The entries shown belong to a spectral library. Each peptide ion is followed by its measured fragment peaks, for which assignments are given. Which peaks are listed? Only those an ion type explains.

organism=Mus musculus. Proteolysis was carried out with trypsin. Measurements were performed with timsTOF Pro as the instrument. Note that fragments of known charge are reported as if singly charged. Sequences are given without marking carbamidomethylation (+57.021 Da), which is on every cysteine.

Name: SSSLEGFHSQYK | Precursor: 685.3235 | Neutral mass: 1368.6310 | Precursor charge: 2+
m/z Abundance Annotation
598.292 48 y10++
662.314 18 y5+
809.402 31 y6+
845.386 40 b8+
849.402 100 y7-NH3+
866.403 48 y7+
977.448 64 y8-H2O+
1108.555 45 y9+
Estimated probability: 99%

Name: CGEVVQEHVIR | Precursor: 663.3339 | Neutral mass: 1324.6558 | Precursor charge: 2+
m/z Abundance Annotation
319.111 6 a3+
329.089 6 b3-H2O+
347.097 20 b3+
446.163 14 b4+
524.324 11 y4+
545.805 10 y9-H2O++
574.305 10 y10-H2O++
635.360 9 y5-H2O+
653.380 9 y5+
654.324 11 parent-H2O++
763.416 5 y6-H2O+
781.431 54 y6+
802.329 5 b7+
862.492 5 y7-H2O+
880.497 100 y7+
939.392 7 b8+
979.574 28 y8+
1038.460 5 b9+
1108.608 12 y9+
Estimated probability: 99%